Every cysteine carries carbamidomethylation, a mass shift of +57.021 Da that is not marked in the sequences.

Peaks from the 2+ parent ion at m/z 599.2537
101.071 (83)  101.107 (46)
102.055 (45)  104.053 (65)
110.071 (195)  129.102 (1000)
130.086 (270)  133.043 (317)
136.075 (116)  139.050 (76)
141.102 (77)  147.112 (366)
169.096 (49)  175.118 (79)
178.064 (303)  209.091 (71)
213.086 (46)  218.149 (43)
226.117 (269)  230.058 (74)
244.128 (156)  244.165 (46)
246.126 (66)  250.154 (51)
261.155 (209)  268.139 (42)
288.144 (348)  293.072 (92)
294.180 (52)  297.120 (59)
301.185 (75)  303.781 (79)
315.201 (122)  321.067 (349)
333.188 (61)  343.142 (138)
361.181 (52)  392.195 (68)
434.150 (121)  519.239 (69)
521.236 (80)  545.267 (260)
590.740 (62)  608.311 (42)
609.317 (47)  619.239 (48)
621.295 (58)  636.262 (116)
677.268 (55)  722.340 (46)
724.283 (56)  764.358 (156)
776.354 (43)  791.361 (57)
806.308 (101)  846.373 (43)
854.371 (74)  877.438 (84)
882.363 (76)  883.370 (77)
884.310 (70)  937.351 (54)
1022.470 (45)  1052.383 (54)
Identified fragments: y1 +K at 147.112, y2 +N at 261.155, y3 +M at 392.195, y4 +E at 521.236, y5 +D at 636.262, y6 +K at 764.358, y7 +I at 877.438, y8 2+ +C at 519.239, b2 +CC at 321.067, b3 +I at 434.150, b5 +KD at 677.268, b6 +E at 806.308, b7 +M at 937.351, y1-H2O at 129.102, y1-NH3 at 130.086, y2-NH3 at 244.128, y5-NH3 at 619.239, a1 at 133.043, a2 at 293.072, precursor-NH3 2+ at 590.740, immonium K at 101.107, immonium E at 102.055, immonium M at 104.053
Likeliest peptide: CCIKDEMNK - 0.99
Elemental formula: C46H80N14O17S3
Calculated monoisotopic mass: 1196.4988 Da
Matched intensity: 51%
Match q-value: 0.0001

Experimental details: The sample was obtained from Actinia fragacea. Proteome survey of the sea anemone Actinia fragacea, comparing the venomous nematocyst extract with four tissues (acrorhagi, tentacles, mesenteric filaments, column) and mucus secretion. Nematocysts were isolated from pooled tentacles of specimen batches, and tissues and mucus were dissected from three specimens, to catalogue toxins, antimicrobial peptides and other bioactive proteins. Sample conditions: extract: SDT buffer protein extract, trypsin digest. The proteins had been digested by trypsin. Instrument: Q Exactive HF (fragmentation by HCD).